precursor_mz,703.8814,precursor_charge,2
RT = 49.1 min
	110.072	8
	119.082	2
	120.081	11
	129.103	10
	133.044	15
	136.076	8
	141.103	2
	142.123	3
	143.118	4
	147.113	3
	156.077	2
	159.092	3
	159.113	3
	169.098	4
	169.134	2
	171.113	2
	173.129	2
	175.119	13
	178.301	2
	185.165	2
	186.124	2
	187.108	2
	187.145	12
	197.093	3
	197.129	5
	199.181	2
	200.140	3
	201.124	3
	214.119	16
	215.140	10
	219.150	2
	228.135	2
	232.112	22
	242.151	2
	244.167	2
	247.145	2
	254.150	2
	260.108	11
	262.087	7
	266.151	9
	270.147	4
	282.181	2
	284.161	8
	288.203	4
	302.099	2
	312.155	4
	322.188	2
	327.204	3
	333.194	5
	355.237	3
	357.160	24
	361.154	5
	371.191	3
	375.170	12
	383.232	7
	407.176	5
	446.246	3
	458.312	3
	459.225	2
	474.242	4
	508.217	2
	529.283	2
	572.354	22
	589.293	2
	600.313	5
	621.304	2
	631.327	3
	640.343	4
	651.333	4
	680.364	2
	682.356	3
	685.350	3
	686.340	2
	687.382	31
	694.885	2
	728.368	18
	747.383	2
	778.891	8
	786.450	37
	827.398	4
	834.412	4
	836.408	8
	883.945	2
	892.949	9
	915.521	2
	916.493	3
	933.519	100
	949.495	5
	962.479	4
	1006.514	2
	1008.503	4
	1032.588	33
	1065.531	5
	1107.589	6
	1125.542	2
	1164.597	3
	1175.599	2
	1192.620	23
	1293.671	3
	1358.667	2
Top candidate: LTC[+57.0215]VFVDNGLLR [very high, 99%]
PTMs: carbamidomethylation on C3
Precursor error: +6.7 ppm
Share of listed intensity explained: 61%
Bonds covered: 10 of 11
Neutral mass: 1405.748 Da
Order taken from the database: G9-L10
Fragment matches: Imm-F at 120.081 | Imm-C(cam) at 133.044 | internal GL-CO at 143.118 | internal GL at 171.113 | y1 at 175.119 | a2 at 187.145 | b2-H2O at 197.129 | b2 at 215.140 | internal VF-CO at 219.150 | internal C[+57.0215]V-CO at 232.112 | internal VF at 247.145 | internal C[+57.0215]V at 260.108 | internal TC[+57.0215] at 262.087 | y2 at 288.203 | b3-H2O at 357.160 | internal TC[+57.0215]V at 361.154 | b3 at 375.170 | internal C[+57.0215]VF at 407.176 | a4 at 446.246 | y4 at 458.312 | b4 at 474.242 | y5 at 572.354 | b5 at 621.304 | y6 at 687.382 | y7 at 786.450 | y8-NH3 at 916.493 | y8 at 933.519 | y9 at 1032.588 | y10-NH3 at 1175.599 | y10 at 1192.620 | y11 at 1293.671

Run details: Proteins were digested with trypsin. Fragmentation by HCD; spectra measured on Orbitrap Fusion Lumos.